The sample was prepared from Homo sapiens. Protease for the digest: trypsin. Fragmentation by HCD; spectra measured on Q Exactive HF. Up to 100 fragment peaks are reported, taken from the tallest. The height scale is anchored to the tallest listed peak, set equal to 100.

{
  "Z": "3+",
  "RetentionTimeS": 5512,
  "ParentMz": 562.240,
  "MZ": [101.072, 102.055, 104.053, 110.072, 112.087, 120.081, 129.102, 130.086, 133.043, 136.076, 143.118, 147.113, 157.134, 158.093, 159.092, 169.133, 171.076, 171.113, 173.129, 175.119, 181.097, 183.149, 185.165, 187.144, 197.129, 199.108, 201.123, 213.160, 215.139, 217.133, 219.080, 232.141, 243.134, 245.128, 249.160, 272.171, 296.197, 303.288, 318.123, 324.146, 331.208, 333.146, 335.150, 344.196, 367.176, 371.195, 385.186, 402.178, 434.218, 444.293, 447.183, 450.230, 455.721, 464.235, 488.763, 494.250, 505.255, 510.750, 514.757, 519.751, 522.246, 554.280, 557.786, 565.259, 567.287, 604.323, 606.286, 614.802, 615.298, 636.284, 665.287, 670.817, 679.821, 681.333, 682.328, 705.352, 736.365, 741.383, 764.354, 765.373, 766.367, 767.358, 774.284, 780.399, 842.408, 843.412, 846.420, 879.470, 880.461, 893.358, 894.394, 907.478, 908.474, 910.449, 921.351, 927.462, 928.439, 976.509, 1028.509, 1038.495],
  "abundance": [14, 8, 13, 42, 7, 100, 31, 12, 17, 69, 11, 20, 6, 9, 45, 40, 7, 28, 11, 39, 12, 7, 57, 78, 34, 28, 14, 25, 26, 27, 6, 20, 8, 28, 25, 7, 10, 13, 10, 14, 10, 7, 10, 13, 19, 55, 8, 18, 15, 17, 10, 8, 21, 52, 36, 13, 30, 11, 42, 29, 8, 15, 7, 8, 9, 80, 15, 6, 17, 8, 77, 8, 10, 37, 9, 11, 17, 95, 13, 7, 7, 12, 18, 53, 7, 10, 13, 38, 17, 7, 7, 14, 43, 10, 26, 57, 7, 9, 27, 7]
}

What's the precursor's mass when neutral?
Applying (m/z − 1.00728) × 3 yields 1683.698 Da.

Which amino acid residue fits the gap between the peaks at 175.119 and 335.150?
The residue mass of cysteine (C) with carbamidomethylation is 160.031, which matches the gap of 160.031.

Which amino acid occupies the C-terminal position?
Arginine, R.

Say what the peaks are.
* 110.072 = immonium H
* 112.087 = immonium R-NH3
* 120.081 = immonium F
* 133.043 = immonium C(cam)
* 136.076 = immonium Y
* 158.093 = y1-NH3
* 175.119 = y1
* 318.123 = y2-NH3
* 333.146 = y5++
* 335.150 = y2
* 402.178 = b3
* 434.218 = y3
* 505.255 = y4
* 665.287 = y5
* 764.354 = y6
* 774.284 = b6
* 893.358 = a7
* 894.394 = y7-NH3
* 921.351 = b7

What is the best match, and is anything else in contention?
TYHPDC(cam)FVC(cam)AVC(cam)R
Confidence: very strong